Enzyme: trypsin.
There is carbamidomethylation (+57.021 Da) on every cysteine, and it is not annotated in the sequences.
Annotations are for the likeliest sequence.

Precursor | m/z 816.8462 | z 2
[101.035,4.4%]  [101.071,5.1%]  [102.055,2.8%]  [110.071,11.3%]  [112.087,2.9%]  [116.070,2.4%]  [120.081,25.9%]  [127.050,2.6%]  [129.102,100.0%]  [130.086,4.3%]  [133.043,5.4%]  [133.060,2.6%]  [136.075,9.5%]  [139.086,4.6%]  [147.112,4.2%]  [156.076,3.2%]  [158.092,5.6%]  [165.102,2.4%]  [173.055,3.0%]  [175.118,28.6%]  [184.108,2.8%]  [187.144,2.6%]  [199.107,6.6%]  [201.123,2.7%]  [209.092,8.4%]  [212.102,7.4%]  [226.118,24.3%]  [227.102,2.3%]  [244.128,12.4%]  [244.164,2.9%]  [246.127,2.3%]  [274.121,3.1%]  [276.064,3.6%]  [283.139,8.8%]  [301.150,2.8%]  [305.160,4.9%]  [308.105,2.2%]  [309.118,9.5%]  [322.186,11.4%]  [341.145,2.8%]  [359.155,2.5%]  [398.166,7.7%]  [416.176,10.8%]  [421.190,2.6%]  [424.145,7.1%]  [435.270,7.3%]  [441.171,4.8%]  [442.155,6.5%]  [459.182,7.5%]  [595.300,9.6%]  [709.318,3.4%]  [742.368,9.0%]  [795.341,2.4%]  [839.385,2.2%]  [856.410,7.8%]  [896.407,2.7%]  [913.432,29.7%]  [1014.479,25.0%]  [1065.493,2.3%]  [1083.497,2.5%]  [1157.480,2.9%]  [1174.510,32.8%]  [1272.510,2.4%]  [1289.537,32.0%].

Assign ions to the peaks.
175.118 → y1 +R
322.186 → y2 +F
435.270 → y3 +L
595.300 → y4 +C
742.368 → y5 +F
856.410 → y6 +N
913.432 → y7 +G
1014.479 → y8 +T
1174.510 → y9 +C
1289.537 → y10 +D
709.318 → y11^2 +K
101.035 → b1 +[Carbamyl]-G
459.182 → b4 +DKD
158.092 → y1-NH3
305.160 → y2-NH3
839.385 → y6-NH3
896.407 → y7-NH3
1157.480 → y9-NH3
1272.510 → y10-NH3
441.171 → b4-H2O
442.155 → b4-NH3
244.128 → int. DK
246.127 → int. CL-CO
274.121 → int. CL
276.064 → int. DC
308.105 → int. FC
359.155 → int. DKD
421.190 → int. FCL
112.087 → Imm-R-NH3
120.081 → Imm-F
133.043 → Imm-C(cam)

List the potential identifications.
[Carbamyl]-GDKDCTGNFCLFR [probable]

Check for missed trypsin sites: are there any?
It contains 1, located after K3.

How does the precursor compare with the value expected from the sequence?
Compared with the calculated m/z (816.8483), the error amounts to -2.6 ppm.

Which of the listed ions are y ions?
y1, y2, y3, y4, y5, y6, y7, y8, y9, y10 and y11.

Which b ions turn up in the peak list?
b1 and b4.